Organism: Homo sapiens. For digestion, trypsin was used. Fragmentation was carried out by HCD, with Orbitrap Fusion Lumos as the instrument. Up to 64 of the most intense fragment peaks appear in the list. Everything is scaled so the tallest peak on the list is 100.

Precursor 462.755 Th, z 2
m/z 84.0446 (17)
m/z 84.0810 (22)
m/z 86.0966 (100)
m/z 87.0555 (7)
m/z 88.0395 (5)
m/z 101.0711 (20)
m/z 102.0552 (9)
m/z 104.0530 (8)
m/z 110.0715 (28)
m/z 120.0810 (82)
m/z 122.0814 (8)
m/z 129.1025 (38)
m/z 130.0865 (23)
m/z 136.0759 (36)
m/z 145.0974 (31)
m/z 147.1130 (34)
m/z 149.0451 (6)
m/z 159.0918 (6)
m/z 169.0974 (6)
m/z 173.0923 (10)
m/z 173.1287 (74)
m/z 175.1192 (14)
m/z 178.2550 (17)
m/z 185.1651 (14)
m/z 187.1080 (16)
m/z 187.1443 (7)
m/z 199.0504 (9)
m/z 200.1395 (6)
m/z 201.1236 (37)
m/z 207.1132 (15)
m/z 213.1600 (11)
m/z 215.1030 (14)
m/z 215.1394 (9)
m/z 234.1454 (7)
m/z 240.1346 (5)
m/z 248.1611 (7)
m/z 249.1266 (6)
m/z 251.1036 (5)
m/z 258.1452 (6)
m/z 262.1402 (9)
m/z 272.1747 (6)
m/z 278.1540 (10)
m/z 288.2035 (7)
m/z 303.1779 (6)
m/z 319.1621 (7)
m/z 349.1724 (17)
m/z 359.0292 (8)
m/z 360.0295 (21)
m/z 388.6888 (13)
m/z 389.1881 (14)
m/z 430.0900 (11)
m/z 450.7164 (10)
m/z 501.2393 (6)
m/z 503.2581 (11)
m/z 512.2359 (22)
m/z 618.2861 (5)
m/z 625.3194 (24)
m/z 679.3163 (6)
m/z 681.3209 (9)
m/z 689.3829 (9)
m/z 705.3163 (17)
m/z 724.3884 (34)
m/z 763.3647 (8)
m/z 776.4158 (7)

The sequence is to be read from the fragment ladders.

The neutral mass calculated from the precursor m/z 462.755 and charge 2+ is 923.495 Da.

y series, C-terminal end first, starting from the mass of water plus a proton (19.018):
y1 147.1130: +128.0952 = K
y2 262.1402: +115.0272 = D
y3 349.1724: +87.0322 = S
y4 512.2359: +163.0635 = Y
y5 625.3194: +113.0835 = L/I
y6 724.3884: +99.0690 = V
Whole peptide (MH+) minus the last y ion: 200.11 = possibly L/I + S, or T + V

That gives {200.11}VLYSDK; these steps do not settle the rest. L stands for leucine or isoleucine, which have the same mass.

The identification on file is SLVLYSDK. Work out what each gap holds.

200.11 Da is SL, whose residues add up to 200.116.
Peptide mass: 923.496 Da (calculated).

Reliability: 0.99
Fragment annotation:
y(1) 147.1130
y(2) 262.1402
y(3) 349.1724
y(4) 512.2359
y(5) 625.3194
y(6) 724.3884
b(2) 201.1236
y(1)-H2O 129.1025
y(1)-NH3 130.0865
a(2) 173.1287
imm(K-NH3) 84.0810
imm(L/I) 86.0966
imm(D) 88.0395
imm(Y) 136.0759